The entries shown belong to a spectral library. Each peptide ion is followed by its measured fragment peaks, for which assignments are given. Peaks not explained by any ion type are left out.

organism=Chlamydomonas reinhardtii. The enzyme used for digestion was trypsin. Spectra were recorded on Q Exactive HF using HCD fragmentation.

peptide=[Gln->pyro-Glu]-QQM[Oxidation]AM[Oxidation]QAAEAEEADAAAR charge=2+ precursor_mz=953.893
175.118 | 17 (y1)
222.087 | 11 (b2-H2O)
240.097 | 12 (b2)
246.155 | 17 (y2)
276.100 | 8 (int(QM[Oxidation]))
317.192 | 14 (y3)
347.137 | 13 (int(QM[Oxidation]A))
387.131 | 97 (b3)
388.226 | 46 (y4)
458.168 | 87 (b4)
503.255 | 13 (y5)
574.290 | 29 (y6)
605.203 | 52 (b5)
669.267 | 8 (b6-CH4SO)
703.331 | 35 (y7)
733.260 | 21 (b6)
740.296 | 20 (b7-CH4SO)
804.296 | 63 (b7)
832.373 | 37 (y8)
903.414 | 72 (y9)
1014.441 | 10 (y10-H2O)
1032.460 | 63 (y10)
1085.484 | 9 (y11-H2O)
1103.490 | 100 (y11)
1174.527 | 73 (y12)
1285.553 | 30 (y13-NH3)
1302.589 | 44 (y13)
1385.613 | 17 (y14-CH4SO)
Probability: 0.99

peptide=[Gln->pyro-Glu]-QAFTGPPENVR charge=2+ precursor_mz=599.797
155.081 | 9 (a2)
158.092 | 4 (y1-NH3)
159.076 | 4 (int(TG))
175.119 | 32 (y1)
183.076 | 6 (b2)
221.128 | 14 (int(FT-CO))
231.113 | 15 (int(FT-H2O))
249.123 | 9 (int(FT))
274.186 | 4 (y2)
302.149 | 7 (a3)
306.144 | 4 (int(FTG))
307.666 | 12 (y5++)
324.157 | 3 (int(PPE))
330.144 | 11 (b3)
356.192 | 53 (y6++)
388.230 | 12 (y3)
413.181 | 36 (b4-H2O)
431.194 | 11 (b4)
470.201 | 12 (b5-H2O)
488.208 | 5 (b5)
517.269 | 6 (y4)
614.325 | 78 (y5)
694.348 | 6 (y6-NH3)
711.378 | 100 (y6)
751.368 | 6 (y7-NH3)
768.399 | 98 (y7)
869.448 | 18 (y8)
Probability: 0.99

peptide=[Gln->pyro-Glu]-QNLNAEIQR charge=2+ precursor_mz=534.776
158.092 | 17 (y1-NH3)
175.118 | 100 (y1)
209.056 | 9 (b2-NH3)
226.081 | 32 (b2)
286.149 | 38 (y2-NH3)
303.176 | 69 (y2)
311.170 | 38 (a3)
315.130 | 10 (int(NAE))
339.163 | 33 (b3)
399.233 | 8 (y3-NH3)
416.260 | 97 (y3)
453.205 | 16 (b4)
524.245 | 26 (b5)
545.303 | 55 (y4)
616.341 | 57 (y5)
713.352 | 17 (y6-NH3)
730.386 | 27 (y6)
Probability: 0.99

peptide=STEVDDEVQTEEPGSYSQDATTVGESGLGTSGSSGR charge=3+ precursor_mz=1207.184
175.118 | 5 (y1)
232.139 | 4 (y2)
300.119 | 6 (b3-H2O)
318.127 | 6 (b3)
319.173 | 7 (y3)
344.141 | 5 (int(EVD))
360.104 | 4 (int(DDE))
406.199 | 5 (y4)
417.195 | 3 (b4)
446.191 | 4 (y5-NH3)
459.171 | 7 (int(EVDD))
463.221 | 9 (y5)
550.253 | 12 (y6)
651.303 | 12 (y7)
708.327 | 43 (y8)
758.278 | 7 (b7-H2O)
776.287 | 14 (b7)
821.396 | 10 (y9)
857.341 | 10 (b8-H2O)
875.351 | 15 (b8)
878.432 | 26 (y10)
965.460 | 29 (y11)
1104.451 | 4 (b10)
1120.997 | 9 (y24-NH3++)
1129.517 | 41 (y24++)
1133.503 | 11 (y13-H2O)
1151.529 | 100 (y13)
1215.475 | 6 (b11-H2O)
1250.590 | 21 (y14)
1344.528 | 5 (b12-H2O)
1351.639 | 25 (y15)
1362.562 | 10 (b12)
1452.684 | 20 (y16)
1523.708 | 7 (y17)
1638.747 | 8 (y18)
1853.801 | 5 (y20)
Probability: 0.99